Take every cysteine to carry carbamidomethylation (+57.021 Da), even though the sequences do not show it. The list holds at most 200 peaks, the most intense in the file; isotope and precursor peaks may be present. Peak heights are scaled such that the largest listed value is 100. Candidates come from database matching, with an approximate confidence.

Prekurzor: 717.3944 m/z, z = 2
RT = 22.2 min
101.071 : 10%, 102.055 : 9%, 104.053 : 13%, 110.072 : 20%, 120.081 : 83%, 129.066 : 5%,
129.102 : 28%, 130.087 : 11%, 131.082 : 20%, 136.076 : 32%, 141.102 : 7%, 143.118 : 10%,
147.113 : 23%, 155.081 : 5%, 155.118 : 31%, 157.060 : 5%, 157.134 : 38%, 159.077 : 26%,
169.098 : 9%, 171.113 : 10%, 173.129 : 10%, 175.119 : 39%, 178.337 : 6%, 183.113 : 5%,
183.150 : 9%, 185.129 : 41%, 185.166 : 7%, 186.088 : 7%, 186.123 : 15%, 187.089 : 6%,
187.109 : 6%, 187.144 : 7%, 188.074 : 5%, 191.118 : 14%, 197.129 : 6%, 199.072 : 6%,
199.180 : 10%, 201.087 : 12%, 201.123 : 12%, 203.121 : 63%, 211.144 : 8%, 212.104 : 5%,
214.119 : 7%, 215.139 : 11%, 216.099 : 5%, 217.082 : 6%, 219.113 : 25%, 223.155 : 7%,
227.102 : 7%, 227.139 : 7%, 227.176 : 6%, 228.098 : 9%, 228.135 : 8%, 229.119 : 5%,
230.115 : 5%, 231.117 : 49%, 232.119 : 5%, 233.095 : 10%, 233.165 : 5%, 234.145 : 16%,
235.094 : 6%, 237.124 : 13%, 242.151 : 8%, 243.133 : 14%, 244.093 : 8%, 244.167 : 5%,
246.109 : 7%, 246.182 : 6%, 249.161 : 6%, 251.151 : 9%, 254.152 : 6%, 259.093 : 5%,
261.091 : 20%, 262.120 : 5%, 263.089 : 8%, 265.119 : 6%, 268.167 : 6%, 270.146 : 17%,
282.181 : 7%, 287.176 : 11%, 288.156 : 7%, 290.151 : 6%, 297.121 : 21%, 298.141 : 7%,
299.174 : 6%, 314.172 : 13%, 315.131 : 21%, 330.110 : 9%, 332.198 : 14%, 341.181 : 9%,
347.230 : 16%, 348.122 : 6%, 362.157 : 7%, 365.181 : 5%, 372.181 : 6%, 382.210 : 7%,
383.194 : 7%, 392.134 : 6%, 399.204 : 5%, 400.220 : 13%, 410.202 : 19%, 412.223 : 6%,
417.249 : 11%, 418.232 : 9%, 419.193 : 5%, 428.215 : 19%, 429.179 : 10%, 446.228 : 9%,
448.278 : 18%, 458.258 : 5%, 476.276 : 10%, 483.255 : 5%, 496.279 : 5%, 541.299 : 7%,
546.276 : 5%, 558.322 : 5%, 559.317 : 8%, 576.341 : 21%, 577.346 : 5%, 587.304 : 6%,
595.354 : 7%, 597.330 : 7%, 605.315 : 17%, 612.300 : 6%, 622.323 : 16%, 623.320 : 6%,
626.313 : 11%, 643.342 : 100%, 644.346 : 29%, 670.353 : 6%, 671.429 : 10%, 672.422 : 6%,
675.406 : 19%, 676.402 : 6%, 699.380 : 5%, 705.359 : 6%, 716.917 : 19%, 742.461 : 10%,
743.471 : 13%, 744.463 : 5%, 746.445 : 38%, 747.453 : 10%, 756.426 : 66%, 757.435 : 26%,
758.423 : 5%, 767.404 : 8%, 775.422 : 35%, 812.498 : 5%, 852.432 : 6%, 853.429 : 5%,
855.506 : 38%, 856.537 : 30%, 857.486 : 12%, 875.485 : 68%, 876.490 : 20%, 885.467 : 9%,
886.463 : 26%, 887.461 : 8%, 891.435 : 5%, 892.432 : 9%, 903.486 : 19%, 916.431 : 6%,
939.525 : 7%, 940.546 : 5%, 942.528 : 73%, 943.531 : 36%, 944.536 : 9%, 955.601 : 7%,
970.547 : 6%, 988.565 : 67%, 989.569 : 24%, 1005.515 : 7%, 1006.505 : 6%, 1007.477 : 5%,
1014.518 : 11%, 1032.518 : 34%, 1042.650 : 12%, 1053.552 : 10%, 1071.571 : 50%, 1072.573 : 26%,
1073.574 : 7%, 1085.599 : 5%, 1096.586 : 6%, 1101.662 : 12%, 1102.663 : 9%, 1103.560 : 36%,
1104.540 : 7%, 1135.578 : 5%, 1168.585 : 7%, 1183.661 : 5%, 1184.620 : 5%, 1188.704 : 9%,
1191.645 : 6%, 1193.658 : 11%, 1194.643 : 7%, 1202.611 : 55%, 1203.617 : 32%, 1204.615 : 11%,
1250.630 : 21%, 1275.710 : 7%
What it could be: {"SASSLLEAVQTTVK": "99%"}
Molecular formula: C61H108N16O23
Theoretical neutral mass: 1432.7773 Da
Backbone bonds with an ion: 12 of 13
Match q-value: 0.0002
Protein: Glutamine--fructose-6-phosphate aminotransferase [isomerizing] (glmS, Q9KUM8)
Residues: 138-151
Protein's organism: Vibrio cholerae
Order not shown by the fragments: S1-A2
Ion assignments: y1+ (147.113), y2+ (246.182), y3+ (347.230), y4+ (448.278), y5+ (576.341), y6+ (675.406), y7+ (746.445), y8+ (875.485), y9+ (988.565), y10+ (1101.662), y11+ (1188.704), y12+ (1275.710), b2+ (159.077), b3+ (246.109), b5+ (446.228), b6+ (559.317), y1-H2O+ (129.102), y1-NH3+ (130.087), y5-H2O+ (558.322), y8-H2O+ (857.486), y9-H2O+ (970.547), b3-H2O+ (228.098), b4-H2O+ (315.131), b5-H2O+ (428.215), b6-H2O+ (541.299), b7-H2O+ (670.353), a2+ (131.082), a5+ (418.232), internal SSL-H2O (270.146), internal SSL (288.156), internal AVQ (299.174), internal LEA (314.172), internal AVQT (400.220), immonium Q (101.071), immonium E (102.055), y5+ isotope (577.346), y7+ isotope (747.453), y8+ isotope (876.490), y9+ isotope (989.569), y10+ isotope (1102.663)
Probably co-isolated: LAFAEQGIEELSK (2+), giving b2+ (185.129), y2+ (234.145), b3+ (332.198), y4+ (476.276), y5+ (605.315), y7+ (775.422), y8+ (903.486), y9+ (1032.518), y10+ (1103.560), y11+ (1250.630)

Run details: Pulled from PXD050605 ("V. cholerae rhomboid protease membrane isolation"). The sample material stems from Vibrio cholerae O1 biovar El Tor str. N16961. Digestion enzyme: trypsin. Run on Orbitrap Fusion Lumos.